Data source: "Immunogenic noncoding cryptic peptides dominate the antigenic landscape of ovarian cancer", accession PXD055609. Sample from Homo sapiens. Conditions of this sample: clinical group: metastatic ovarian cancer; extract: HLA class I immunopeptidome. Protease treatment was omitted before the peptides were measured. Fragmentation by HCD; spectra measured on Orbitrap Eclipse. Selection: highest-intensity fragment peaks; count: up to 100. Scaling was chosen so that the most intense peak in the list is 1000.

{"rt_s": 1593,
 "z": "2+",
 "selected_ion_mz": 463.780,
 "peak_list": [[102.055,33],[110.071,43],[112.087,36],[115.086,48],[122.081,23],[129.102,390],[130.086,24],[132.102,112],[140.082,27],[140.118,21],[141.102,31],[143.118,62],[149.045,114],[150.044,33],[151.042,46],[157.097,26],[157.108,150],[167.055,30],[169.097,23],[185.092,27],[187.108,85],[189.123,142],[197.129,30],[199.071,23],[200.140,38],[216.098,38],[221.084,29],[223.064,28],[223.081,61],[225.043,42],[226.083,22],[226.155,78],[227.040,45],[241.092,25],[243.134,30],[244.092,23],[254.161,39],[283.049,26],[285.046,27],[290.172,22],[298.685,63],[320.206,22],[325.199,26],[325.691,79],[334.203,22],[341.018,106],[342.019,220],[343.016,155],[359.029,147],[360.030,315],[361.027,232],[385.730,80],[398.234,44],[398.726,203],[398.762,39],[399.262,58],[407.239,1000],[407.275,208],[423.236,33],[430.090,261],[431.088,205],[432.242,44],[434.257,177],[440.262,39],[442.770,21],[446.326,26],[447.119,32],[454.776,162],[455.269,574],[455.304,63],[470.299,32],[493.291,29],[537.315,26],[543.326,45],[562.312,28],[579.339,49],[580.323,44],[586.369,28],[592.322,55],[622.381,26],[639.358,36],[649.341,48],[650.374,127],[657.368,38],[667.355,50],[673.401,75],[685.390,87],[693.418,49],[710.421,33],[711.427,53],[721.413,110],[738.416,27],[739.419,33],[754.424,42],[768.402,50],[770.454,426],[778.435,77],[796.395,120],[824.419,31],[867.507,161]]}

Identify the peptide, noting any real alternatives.
RPSVRAAGL
Reliability: 0.99

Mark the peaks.
112.09 imm R-17 | 132.10 y1 | 189.12 y2 | 254.16 b2 | 290.17 b5-17^2 | 298.69 b5^2 | 325.20 b6-18^2 | 325.69 b6-17^2 | 334.20 b6^2 | 385.73 y8^2 | 398.23 b8^2 | 423.24 b4-17 | 440.26 b4 | 454.78 p-18^2 | 455.27 p-17^2 | 579.34 b5-17 | 586.37 y6 | 650.37 b6-17 | 673.40 y7 | 721.41 b7-17 | 770.45 y8 | 778.44 b8-17

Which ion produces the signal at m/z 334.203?
Ion b6^2 is the peak at m/z 334.203: the first 6 residues (RPSVRA), charge 2+.

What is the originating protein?
Potassium channel subfamily K member 15 (KCNK15, Q9H427), residues 3 to 11.

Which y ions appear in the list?
y1, y2, y6, y7 and y8.

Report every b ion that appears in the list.
b2, b4, b5, b6 and b8.